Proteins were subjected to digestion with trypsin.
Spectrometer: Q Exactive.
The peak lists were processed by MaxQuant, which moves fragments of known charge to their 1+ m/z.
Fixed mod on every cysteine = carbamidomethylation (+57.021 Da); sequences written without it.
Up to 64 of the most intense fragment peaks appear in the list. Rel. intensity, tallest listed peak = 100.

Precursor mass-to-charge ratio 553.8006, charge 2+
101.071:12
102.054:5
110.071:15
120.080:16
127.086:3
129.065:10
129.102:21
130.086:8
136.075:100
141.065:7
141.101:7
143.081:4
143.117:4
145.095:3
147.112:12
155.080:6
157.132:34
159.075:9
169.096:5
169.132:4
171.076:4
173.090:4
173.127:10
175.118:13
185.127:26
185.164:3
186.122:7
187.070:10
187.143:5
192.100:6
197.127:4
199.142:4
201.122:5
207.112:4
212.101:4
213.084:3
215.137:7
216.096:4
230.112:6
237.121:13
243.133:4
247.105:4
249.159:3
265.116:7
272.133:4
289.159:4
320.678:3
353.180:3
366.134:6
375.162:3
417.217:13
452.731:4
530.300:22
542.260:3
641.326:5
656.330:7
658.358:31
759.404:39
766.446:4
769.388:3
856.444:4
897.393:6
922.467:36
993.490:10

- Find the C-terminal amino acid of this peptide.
  Arginine, symbol R.

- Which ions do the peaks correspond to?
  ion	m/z
y1 +R	175.12
y2 +N	289.16
y3 +Q	417.22
y4 +L	530.30
y5 +Q	658.36
y6 +T	759.40
y7 +Y	922.47
b2 +LA	185.13
y2-NH3	272.13
y5-NH3	641.33
y7-H2O²⁺	452.73
a2	157.13
TQ-H2O internal	212.10
TQ internal	230.11
YT-CO internal	237.12
YT-H2O internal	247.11
YT internal	265.12
imm(Q)	101.07
imm(Y)	136.08

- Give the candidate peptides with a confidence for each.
  LAYTQLQNR
Posterior probability: 0.99